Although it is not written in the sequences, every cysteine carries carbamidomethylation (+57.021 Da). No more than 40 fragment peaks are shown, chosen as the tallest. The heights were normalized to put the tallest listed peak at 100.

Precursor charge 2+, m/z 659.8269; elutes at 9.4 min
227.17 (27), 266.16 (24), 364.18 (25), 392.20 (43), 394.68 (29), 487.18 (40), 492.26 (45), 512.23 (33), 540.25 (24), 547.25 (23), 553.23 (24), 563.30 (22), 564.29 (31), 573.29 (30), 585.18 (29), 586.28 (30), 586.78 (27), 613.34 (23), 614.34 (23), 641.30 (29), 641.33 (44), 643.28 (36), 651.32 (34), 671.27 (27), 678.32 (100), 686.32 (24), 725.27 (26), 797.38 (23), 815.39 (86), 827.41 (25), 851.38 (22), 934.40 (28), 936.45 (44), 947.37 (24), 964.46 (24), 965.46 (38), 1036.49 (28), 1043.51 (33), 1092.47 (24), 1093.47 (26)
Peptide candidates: {"LLNYHDAHAHK": 0.99}
Elemental formula: C59H87N19O16
Monoisotopic mass: 1317.6578 Da
Intensity explained: 39%
Bonds covered: 7 of 10
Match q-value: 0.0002
Measured neutral mass: 1317.639 Da
Cleavage: one end was not made by the enzyme
Order not fixed by the main ion series: N3-Y4, A9-H10
Annotated peaks: 227.17 b2, 492.26 y4, 563.30 y5, 586.78 b10^2, 613.34 a5, 641.33 b5, 651.32 parent-NH3^2, 678.32 y6, 797.38 y7-H2O, 815.39 y7, 827.41 b7, 964.46 b8, 1092.47 y9

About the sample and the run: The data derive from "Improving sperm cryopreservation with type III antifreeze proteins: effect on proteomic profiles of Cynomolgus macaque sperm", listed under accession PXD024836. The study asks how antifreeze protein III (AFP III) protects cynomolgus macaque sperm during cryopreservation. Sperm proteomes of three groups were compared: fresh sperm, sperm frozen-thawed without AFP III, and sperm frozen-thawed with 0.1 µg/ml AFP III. Sample conditions: organism: Macaca fascicularis; material: sperm. Proteolysis was carried out with trypsin. MS used: timsTOF Pro.